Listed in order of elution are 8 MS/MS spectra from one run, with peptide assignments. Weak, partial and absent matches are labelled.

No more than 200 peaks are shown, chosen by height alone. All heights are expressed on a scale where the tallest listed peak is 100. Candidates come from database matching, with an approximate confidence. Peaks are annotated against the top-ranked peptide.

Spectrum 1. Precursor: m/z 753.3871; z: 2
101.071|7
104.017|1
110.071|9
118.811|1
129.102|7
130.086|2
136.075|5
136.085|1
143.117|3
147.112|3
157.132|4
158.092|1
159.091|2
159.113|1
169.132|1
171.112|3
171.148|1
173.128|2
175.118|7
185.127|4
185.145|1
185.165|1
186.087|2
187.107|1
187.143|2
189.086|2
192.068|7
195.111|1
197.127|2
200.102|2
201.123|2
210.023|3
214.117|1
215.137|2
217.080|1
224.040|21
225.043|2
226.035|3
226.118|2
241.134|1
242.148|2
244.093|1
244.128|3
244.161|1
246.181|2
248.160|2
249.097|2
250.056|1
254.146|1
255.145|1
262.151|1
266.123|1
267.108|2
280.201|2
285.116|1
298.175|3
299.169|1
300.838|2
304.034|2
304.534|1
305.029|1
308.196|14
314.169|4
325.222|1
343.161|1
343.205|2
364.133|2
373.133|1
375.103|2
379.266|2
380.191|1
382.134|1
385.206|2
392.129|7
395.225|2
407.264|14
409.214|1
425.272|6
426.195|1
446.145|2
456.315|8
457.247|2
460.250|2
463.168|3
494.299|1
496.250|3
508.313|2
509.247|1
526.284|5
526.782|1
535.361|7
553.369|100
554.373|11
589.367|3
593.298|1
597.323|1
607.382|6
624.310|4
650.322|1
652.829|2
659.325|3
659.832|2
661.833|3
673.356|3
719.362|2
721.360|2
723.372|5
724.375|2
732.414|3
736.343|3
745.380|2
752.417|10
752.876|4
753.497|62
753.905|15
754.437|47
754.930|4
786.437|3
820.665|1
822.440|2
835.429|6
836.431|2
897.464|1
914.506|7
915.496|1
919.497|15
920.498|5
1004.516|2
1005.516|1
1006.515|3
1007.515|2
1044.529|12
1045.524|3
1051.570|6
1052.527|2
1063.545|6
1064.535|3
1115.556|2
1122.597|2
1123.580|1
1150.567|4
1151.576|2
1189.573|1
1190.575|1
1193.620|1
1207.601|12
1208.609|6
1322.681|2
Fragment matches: 101.071 Imm-Q, 143.117 a2, 158.092 y1-NH3, 171.112 b2, 175.118 y1, 262.151 y2, 299.169 b3, 409.214 y3, 426.195 b5-NH3, 460.250 y8(2+), 496.250 y4, 624.310 y5, 659.325 y13-H2O(2+), 659.832 y13-H2O(2+)+i, 723.372 y6, 724.375 y6+i, 822.440 y7, 919.497 y8, 920.498 y8+i, 1006.515 y9, 1007.515 y9+i, 1063.545 y10, 1150.567 y11, 1151.576 y11+i, 1189.573 y12-H2O, 1190.575 y12-NH3, 1207.601 y12, 1208.609 y12+i
Putative peptide: VAQGSGSPVVQSFSR
Confidence: almost certain
Modifications: none
Error: -2.5 ppm
Explained intensity: 16%
Cleavage: one end was not made by the enzyme
Residues the ladder does not order: V1-A2

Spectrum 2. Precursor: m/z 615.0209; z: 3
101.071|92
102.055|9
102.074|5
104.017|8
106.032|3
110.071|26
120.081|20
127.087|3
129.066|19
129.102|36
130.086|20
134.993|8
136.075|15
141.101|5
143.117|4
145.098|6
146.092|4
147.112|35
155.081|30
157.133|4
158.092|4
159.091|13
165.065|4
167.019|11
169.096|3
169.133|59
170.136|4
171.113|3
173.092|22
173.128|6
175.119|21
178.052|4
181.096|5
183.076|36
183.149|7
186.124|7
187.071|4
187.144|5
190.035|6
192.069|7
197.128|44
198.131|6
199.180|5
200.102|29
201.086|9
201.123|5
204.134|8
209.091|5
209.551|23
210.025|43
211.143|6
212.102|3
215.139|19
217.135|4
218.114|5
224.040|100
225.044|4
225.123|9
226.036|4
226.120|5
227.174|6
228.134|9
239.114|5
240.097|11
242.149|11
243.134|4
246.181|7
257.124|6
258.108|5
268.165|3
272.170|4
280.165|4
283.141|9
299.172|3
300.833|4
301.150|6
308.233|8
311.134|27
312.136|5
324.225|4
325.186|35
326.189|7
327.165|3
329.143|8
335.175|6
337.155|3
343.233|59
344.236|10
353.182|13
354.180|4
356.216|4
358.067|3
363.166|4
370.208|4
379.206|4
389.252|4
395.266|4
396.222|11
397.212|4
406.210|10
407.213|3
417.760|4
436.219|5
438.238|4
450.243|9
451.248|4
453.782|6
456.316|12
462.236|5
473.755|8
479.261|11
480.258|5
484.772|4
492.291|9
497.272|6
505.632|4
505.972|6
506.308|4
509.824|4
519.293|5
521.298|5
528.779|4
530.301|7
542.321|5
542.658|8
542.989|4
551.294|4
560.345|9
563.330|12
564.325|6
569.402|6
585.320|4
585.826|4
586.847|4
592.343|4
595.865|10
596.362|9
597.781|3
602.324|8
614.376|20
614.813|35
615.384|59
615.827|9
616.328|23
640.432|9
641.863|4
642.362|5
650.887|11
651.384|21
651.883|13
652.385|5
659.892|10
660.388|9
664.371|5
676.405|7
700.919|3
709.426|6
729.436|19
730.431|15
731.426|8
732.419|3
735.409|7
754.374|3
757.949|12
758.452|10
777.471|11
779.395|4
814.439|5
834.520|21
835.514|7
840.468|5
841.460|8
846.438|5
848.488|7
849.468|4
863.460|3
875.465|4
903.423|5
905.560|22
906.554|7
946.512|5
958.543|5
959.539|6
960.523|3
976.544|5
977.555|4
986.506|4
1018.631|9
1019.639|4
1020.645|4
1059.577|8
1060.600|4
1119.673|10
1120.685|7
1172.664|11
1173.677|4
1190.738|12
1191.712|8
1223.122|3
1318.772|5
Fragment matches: 101.071 Imm-Q, 102.055 a1, 102.074 Imm-Q+i, 110.071 Imm-H, 129.102 y1-H2O, 130.086 y1-NH3, 147.112 y1, 173.092 a2, 183.076 b2-H2O, 201.086 b2, 242.149 internal-LAG, 246.181 y2, 299.172 internal-VQA, 301.150 a3, 311.134 b3-H2O, 312.136 b3-H2O+i, 324.225 internal-LLP, 325.186 internal-QPV, 326.189 internal-QPV+i, 329.143 b3, 343.233 y3, 344.236 y3+i, 379.206 internal-LAGH, 389.252 y7(2+), 395.266 internal-ALLP, 396.222 internal-AQPV, 417.760 y8(2+), 456.316 y4, 497.272 internal-PVQAT, 509.824 y10(2+), 560.345 y11(2+), 569.402 y5, 586.847 y12-H2O(2+), 595.865 y12(2+), 596.362 y12(2+)+i, 640.432 y6, 650.887 y13-H2O(2+), 651.384 y13-NH3(2+), 651.883 y13-NH3(2+)+i, 652.385 y13-NH3(2+)+2i, 659.892 y13(2+), 660.388 y13(2+)+i, 700.919 y14-NH3(2+), 709.426 y14(2+), 757.949 y15(2+), 758.452 y15(2+)+i, 834.520 y8, 840.468 b17-NH3(2+), 848.488 y17-H2O(2+), 905.560 y9, 1018.631 y10, 1019.639 y10+i, 1020.645 y10+2i, 1119.673 y11, 1120.685 y11+i, 1190.738 y12, 1318.772 y13
Putative peptide: EAQPVQATLAGHALLPVK
Confidence: almost certain
Modifications: none
Error: +2.5 ppm
Explained intensity: 37%
Cleavage: one end was not made by the enzyme
Residues the ladder does not order: E1-A2

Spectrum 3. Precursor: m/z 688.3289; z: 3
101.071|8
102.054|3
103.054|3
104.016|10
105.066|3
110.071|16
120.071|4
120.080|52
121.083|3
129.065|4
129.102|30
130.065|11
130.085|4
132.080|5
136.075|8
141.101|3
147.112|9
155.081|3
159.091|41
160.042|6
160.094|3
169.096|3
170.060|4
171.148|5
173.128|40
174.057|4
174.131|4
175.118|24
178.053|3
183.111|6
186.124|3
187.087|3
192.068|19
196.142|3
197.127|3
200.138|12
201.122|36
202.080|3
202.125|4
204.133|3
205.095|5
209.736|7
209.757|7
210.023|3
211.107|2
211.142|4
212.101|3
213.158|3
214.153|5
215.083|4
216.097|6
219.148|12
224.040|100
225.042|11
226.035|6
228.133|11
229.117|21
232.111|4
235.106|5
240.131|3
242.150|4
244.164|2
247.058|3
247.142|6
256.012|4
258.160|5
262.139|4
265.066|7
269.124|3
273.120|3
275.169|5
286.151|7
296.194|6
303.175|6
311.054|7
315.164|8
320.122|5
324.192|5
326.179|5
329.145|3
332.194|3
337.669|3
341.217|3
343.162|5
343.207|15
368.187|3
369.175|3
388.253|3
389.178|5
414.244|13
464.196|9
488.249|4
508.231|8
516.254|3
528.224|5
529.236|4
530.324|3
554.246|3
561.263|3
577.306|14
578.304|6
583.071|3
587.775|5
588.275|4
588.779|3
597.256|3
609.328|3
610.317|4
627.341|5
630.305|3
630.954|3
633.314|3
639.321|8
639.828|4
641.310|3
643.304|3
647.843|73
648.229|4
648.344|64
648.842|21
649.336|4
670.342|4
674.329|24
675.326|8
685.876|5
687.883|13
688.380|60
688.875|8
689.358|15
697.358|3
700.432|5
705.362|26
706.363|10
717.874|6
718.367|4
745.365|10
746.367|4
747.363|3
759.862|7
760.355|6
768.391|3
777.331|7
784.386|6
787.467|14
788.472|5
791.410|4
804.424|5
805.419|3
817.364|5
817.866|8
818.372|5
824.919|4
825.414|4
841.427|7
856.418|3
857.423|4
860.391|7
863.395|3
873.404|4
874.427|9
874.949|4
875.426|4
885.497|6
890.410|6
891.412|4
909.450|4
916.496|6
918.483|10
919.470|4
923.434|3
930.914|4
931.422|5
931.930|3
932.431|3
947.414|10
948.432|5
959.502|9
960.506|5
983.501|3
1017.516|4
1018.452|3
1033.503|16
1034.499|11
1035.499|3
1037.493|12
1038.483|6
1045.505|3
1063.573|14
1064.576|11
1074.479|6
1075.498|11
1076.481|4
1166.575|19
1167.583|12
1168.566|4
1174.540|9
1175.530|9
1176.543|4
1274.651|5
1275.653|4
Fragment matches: 101.071 Imm-Q, 102.054 Imm-E, 110.071 Imm-H, 120.080 Imm-F, 121.083 Imm-F+i, 173.128 a2, 174.131 a2+i, 175.118 y1, 183.111 b2-H2O, 201.122 b2, 202.125 b2+i, 286.151 y2-NH3, 303.175 y2, 389.178 y6(2+), 561.263 y4, 587.775 y9(2+), 588.275 y9(2+)+i, 588.779 y9(2+)+2i, 759.862 y13(2+), 777.331 y6, 817.364 y14(2+), 817.866 y14(2+)+i, 818.372 y14(2+)+2i, 873.404 y7-NH3, 890.410 y7, 891.412 y7+i, 1037.493 y8, 1174.540 y9
Putative peptide: SLN[Deamidated]IDTGSVHFLSEEEQR via the M+1 peak
Confidence: more likely than not
Other candidates: SLNIDTGSVHFLSEEEQR via the M+2 peak, less likely
Either deamidation, or the instrument picked a heavier isotope.
Probably co-isolated: QIVANTVDFGASDAPLSDDK, 3+, precursor 688.34. Ions: 147.112 y1, 242.150 b2, 262.139 y2, 341.217 b3, 464.196 y4, 627.341 b6, 674.329 y6, 745.365 y7, 860.391 y8

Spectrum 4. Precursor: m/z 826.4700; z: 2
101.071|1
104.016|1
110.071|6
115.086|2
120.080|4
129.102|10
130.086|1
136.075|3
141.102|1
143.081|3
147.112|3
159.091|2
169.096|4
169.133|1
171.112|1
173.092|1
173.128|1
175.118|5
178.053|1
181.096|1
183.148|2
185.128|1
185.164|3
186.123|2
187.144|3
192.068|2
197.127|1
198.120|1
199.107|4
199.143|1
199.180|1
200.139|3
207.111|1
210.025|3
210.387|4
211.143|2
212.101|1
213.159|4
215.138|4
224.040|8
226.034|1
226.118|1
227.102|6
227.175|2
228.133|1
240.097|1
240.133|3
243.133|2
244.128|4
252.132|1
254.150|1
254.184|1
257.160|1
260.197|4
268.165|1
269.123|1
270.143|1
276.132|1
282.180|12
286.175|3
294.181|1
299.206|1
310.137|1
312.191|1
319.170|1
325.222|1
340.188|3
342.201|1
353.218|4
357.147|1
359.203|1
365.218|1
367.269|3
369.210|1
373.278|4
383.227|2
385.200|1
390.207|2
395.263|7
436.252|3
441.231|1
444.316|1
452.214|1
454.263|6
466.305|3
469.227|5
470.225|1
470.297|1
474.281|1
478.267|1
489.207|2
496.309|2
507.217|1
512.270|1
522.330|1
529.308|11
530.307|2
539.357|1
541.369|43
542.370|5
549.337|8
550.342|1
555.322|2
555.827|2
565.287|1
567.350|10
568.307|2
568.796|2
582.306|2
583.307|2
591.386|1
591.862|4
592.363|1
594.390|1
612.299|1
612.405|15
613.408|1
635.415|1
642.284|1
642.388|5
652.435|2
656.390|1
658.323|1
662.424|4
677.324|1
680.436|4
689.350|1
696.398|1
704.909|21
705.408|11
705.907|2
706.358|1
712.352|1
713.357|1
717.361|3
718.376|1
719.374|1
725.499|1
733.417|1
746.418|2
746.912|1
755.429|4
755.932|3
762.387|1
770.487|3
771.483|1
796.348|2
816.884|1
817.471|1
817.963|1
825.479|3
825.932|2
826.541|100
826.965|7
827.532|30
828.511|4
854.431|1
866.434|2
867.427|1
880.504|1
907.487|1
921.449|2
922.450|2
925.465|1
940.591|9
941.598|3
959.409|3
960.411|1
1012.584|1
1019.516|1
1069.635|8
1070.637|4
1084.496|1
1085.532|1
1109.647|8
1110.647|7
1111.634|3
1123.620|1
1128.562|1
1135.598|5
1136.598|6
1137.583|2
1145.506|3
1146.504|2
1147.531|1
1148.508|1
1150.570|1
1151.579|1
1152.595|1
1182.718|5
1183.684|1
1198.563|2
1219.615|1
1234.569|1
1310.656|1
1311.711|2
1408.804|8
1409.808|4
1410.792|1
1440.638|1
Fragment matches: 115.086 a2, 143.081 b2, 175.118 y1, 226.118 b3-H2O, 244.128 b3, 252.132 internal-ATP-H2O, 268.165 internal-PLG, 270.143 internal-ATP, 299.206 internal-LGK, 319.170 y3, 340.188 internal-PEL, 441.231 internal-TPEL, 452.214 b5-H2O, 469.227 internal-PELE, 529.308 y5, 530.307 y5+i, 591.862 y11(2+), 592.363 y11(2+)+i, 642.388 y6, 656.390 y12(2+), 696.398 y13-NH3(2+), 704.909 y13(2+), 705.408 y13(2+)+i, 705.907 y13(2+)+2i, 712.352 b7, 713.357 b7+i, 746.418 y14-H2O(2+), 755.429 y14(2+), 755.932 y14(2+)+i, 770.487 y7, 817.471 parent-H2O(2+), 940.591 y9, 941.598 y9+i, 1069.635 y10, 1070.637 y10+i, 1123.620 b11, 1182.718 y11, 1408.804 y13, 1409.808 y13+i
Putative peptide: AATPELELGKLPLGSR
Confidence: almost certain
Modifications: none
Error: -3.0 ppm
Explained intensity: 22%
Residues the ladder does not order: L8-G9, P12-L13, G14-S15

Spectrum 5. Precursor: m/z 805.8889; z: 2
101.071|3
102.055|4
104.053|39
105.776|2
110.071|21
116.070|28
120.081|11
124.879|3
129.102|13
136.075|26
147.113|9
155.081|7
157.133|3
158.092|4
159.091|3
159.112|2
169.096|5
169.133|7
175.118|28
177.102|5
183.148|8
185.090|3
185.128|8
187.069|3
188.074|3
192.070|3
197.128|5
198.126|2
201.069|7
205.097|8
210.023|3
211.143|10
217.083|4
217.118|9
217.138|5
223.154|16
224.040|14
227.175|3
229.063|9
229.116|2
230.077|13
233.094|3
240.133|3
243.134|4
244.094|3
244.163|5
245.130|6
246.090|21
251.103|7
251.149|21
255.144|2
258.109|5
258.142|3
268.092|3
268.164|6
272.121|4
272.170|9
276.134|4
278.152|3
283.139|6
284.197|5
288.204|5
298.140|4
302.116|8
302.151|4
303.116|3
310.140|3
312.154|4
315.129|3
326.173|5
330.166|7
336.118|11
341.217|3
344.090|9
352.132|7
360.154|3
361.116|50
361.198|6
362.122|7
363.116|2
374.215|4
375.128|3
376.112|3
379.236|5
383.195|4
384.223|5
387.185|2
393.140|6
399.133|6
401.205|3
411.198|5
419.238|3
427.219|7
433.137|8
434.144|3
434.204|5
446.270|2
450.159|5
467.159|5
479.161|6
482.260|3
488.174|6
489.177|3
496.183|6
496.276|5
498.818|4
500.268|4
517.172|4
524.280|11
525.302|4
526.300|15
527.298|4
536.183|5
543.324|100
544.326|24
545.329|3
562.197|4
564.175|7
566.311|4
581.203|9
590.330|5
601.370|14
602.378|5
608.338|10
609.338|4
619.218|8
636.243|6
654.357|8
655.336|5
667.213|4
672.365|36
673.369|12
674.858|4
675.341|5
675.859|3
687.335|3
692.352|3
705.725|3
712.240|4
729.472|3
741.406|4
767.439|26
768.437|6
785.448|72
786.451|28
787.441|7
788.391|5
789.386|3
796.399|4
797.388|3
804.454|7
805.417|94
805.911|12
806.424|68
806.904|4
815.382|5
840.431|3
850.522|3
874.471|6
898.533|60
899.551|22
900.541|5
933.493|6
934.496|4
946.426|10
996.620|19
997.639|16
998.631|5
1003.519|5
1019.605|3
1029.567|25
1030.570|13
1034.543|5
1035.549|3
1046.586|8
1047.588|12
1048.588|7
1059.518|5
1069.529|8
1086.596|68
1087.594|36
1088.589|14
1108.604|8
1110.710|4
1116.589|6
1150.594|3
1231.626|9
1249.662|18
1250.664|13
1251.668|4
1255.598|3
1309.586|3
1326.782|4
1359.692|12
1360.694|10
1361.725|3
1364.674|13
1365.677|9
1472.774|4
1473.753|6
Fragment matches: 102.055 Imm-E, 104.053 Imm-M, 136.075 Imm-Y, 155.081 internal-PG, 158.092 y1-NH3, 175.118 y1, 217.138 internal-MI-CO, 227.175 internal-II, 229.063 b2-NH3, 230.077 internal-ND, 243.134 internal-IE, 245.130 internal-MI, 246.090 b2, 288.204 y2, 302.151 internal-GMI, 336.118 internal-DYG, 344.090 b3-NH3, 352.132 internal-YGM, 361.116 b3, 362.122 b3+i, 384.223 y7-H2O(2+), 393.140 internal-NDY, 446.270 y4, 450.159 internal-NDYG, 467.159 internal-DYGM, 526.300 y5-NH3, 527.298 y5-NH3+i, 543.324 y5, 544.326 y5+i, 545.329 y5+2i, 564.175 b5-NH3, 581.203 b5, 654.357 y6-H2O, 655.336 y6-NH3, 672.365 y6, 673.369 y6+i, 712.240 b6, 767.439 y7-H2O, 768.437 y7-H2O+i, 785.448 y7, 786.451 y7+i, 898.533 y8, 1029.567 y9, 1030.570 y9+i, 1086.596 y10, 1087.594 y10+i, 1088.589 y10+2i, 1249.662 y11, 1250.664 y11+i, 1251.668 y11+2i, 1364.674 y12, 1365.677 y12+i
Putative peptide: MNDYGMIIEPGTLR via the M+1 peak
Confidence: almost certain
Modifications: none
Explained intensity: 47%
Residues the ladder does not order: M1-N2, G11-T12

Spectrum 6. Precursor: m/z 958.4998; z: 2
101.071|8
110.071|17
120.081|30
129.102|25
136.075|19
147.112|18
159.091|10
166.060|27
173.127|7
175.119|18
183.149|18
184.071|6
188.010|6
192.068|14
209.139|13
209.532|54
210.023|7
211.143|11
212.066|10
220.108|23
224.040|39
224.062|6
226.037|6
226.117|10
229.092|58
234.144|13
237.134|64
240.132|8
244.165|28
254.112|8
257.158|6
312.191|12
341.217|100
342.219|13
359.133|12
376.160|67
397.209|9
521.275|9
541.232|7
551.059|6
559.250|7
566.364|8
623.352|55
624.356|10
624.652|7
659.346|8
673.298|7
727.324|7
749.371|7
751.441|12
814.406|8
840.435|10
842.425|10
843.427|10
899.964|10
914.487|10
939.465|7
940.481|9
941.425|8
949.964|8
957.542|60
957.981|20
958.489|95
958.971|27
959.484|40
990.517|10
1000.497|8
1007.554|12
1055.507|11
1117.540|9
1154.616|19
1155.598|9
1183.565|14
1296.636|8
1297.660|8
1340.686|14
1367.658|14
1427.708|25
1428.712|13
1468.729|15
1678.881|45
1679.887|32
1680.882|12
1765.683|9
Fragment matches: 101.071 Imm-Q, 110.071 Imm-H, 136.075 Imm-Y, 159.091 Imm-W, 175.119 y1, 209.139 a2, 237.134 b2, 312.191 internal-PIT, 899.964 y15-NH3(2+), 1055.507 y8, 1183.565 y9, 1296.636 y10, 1340.686 b12, 1468.729 y12, 1678.881 y14, 1679.887 y14+i, 1680.882 y14+2i
Putative peptide: VHPITALQTEYSLWTR via the M+1 peak
Confidence: more likely than not

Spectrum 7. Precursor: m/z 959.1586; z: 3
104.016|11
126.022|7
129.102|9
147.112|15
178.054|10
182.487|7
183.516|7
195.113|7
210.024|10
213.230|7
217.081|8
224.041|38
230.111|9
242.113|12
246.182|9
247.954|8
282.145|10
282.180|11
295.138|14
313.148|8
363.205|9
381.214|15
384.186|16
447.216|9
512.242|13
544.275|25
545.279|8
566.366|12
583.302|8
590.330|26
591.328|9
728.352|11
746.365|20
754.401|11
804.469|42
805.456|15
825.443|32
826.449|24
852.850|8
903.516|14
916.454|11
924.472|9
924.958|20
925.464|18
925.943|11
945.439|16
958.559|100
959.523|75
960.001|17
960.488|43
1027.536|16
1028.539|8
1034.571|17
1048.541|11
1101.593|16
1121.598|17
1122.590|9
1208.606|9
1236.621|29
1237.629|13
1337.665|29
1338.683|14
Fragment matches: 129.102 y1-H2O, 147.112 y1, 195.113 internal-PP, 217.081 internal-TN[+0.9840], 230.111 internal-QT, 242.113 internal-PGS, 246.182 y2, 282.145 b3-H2O, 282.180 internal-PLA, 313.148 internal-APGS, 381.214 internal-PPSV, 384.186 internal-PGSAA, 512.242 internal-PGSAAQ, 544.275 internal-PPSVY, 545.279 internal-PPSVY+i, 583.302 b6, 590.330 y5, 591.328 y5+i, 728.352 b7-H2O, 746.365 b7, 804.469 y7, 903.516 y8, 916.454 y18-NH3(2+), 924.958 y18(2+), 925.464 y27(3+), 1027.536 b10, 1028.539 b10+i, 1034.571 y9, 1121.598 y10, 1236.621 y11, 1237.629 y11+i, 1337.665 y12
Putative peptide: TTPPSVYPLAPGSAAQTN[+0.9840]SMVTLGC[+71.0371]LVK
Confidence: highly likely

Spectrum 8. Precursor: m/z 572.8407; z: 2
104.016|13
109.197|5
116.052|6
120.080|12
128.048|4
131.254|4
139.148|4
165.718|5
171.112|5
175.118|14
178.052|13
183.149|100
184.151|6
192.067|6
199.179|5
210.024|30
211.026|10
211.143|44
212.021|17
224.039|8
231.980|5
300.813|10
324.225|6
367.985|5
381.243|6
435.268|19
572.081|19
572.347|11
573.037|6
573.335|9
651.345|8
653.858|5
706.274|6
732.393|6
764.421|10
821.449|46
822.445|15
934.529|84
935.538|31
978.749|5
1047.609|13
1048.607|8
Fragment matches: 120.080 Imm-F, 171.112 internal-LG, 175.118 y1, 183.149 a2, 184.151 a2+i, 211.143 b2, 324.225 b3, 381.243 b4, 435.268 y3, 651.345 y5, 764.421 y6, 821.449 y7, 934.529 y8, 935.538 y8+i, 1047.609 y9, 1048.607 y9+i
Putative peptide: PILGLTDIFR
Confidence: almost certain
Modifications: none
Error: +1.4 ppm
Explained intensity: 64%
Cleavage: one end was not made by the enzyme
Residues the ladder does not order: T6-D7, I8-F9

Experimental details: The digest was prepared with trypsin. Acquisition instrument: Q Exactive HF.